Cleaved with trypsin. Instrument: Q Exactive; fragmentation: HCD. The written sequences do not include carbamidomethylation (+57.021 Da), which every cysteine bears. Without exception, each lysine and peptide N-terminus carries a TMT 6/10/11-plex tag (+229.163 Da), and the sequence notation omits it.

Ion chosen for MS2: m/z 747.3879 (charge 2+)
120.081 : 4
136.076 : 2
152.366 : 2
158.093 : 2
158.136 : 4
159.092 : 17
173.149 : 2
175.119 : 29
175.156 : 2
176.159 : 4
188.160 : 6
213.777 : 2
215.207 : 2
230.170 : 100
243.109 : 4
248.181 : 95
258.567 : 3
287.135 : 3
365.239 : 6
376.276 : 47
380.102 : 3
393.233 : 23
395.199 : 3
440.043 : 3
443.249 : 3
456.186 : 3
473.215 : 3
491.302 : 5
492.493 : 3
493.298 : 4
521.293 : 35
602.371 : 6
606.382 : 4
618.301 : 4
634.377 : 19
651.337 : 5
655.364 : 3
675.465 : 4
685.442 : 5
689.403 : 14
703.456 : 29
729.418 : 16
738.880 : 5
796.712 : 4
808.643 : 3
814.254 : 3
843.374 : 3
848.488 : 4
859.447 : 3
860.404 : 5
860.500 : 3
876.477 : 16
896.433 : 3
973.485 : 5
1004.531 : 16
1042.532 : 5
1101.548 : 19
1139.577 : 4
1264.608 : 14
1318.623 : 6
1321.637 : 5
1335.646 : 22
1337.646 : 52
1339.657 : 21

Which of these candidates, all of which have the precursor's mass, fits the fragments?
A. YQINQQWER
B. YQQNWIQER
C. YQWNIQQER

A
Count the b and y ions that match: 10 for A, 5 for B and 5 for C.

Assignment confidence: 0.99
Identified fragments: {"y1": 175.12, "y4": 618.30, "y6": 860.40, "y7": 973.49, "y8": 1101.55, "b1": 393.23, "b2": 521.29, "b3": 634.38, "b5": 876.48, "b6": 1004.53, "y1-NH3": 158.09, "y2-NH3": 287.14, "y3-NH3": 473.22, "y6-NH3": 843.37, "b5-NH3": 859.45, "a1": 365.24, "a2": 493.30, "a3": 606.38, "a5": 848.49, "precursor-NH3(2+)": 738.88, "Imm-Y": 136.08, "Imm-W": 159.09, "whole tag": 230.17}